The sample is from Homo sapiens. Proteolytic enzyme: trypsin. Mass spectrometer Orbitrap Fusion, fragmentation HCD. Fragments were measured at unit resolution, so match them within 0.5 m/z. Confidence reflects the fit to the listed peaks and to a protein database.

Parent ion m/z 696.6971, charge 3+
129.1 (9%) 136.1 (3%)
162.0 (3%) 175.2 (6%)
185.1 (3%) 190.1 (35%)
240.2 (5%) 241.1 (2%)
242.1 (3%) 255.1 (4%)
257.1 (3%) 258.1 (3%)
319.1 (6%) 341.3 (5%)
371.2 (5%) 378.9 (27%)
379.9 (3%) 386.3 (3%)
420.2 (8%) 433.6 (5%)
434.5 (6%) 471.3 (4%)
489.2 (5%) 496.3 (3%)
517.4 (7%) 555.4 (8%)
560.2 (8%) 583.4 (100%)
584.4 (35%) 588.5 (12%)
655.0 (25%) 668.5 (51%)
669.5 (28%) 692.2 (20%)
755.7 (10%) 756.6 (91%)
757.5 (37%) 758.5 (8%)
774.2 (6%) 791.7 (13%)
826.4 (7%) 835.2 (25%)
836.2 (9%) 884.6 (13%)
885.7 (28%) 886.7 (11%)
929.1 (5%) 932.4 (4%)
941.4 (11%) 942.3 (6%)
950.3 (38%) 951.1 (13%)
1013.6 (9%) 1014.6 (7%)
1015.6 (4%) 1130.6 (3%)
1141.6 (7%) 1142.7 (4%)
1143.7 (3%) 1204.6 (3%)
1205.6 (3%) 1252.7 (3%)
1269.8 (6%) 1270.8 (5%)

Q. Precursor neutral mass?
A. (m/z − 1.00728) × 3 = 2087.069 Da.

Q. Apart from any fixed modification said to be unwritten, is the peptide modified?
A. Yes. What should be reported: acetylation on the N-terminus and oxidation on M1.

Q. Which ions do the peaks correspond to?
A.
175.2	y1
190.1	b1
319.1	b2
378.9	y7^2+
420.2	b3
489.2	b4-H2O
517.4	y4
560.2	b5-H2O
588.5	y5
756.6	y7
757.5	y7 iso1
791.7	y14^2+
835.2	y15^2+
884.6	y8
885.7	y16^2+
941.4	y17-H2O^2+
950.3	y17^2+
1013.6	y9
1014.6	y9 iso1
1141.6	y10
1142.7	y10 iso1
1204.6	b10
1205.6	b10 iso1
1252.7	y11-NH3
1269.8	y11
1270.8	y11 iso1

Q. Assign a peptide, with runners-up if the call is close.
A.
  (+42.01)-M(+15.99)ETSALKQQEQPAATKIR (99%)